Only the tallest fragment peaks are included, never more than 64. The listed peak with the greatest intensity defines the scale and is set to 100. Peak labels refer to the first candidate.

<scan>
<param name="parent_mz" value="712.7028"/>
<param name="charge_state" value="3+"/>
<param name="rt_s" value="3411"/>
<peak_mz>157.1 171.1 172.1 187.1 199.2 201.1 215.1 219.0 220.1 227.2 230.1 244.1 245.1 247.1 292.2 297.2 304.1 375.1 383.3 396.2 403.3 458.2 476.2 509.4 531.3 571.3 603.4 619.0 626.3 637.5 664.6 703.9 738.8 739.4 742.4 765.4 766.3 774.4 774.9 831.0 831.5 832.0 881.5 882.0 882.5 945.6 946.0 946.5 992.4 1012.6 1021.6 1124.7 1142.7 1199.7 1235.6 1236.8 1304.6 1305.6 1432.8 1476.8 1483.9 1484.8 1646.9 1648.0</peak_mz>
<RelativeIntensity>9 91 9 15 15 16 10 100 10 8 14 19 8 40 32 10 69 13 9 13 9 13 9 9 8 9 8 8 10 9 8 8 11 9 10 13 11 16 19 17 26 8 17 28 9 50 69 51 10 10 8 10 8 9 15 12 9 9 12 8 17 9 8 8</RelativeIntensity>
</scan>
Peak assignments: 244.1 is y2, 766.3 is y6, 1235.6 is y10, 703.9 is y12++, 1476.8 is y13, 738.8 is y13++, 774.9 is y14++, 831.0 is y15++, 881.5 is y16++, 946.0 is y18++, 247.1 is b2, 304.1 is b3, 375.1 is b4, 476.2 is b5, 946.5 is b18++, 227.2 is y2-NH3, 765.4 is y14-H2O++, 458.2 is b5-H2O, 571.3 is b6-H2O, 219.0 is a2, 1236.8 is y10 13C
Best match: DMGATIAAGIVKEITEEYKP
Confidence in the match: 0.99
Mods: none | Calculated mass: 2135.0820 Da | Error: +2.1 ppm | Bonds covered: 10 of 19 | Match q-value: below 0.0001 | Protein's organism: Nitrosopumilus maritimus

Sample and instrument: Organism of origin: Nitrosopumilus maritimus SCM1. The study asks how growth temperature and iron availability interact to shape iron requirements and iron use efficiency in the marine ammonia-oxidizing archaeon Nitrosopumilus maritimus SCM1. Cultures were grown at 23, 27 and 32 °C under low-iron (250 nM) and high-iron (1.25 µM) conditions, and whole-cell proteomes were compared. Digestion enzyme: trypsin. Instrument of acquisition: Orbitrap Fusion. Fragment m/z values are accurate only to about 0.5.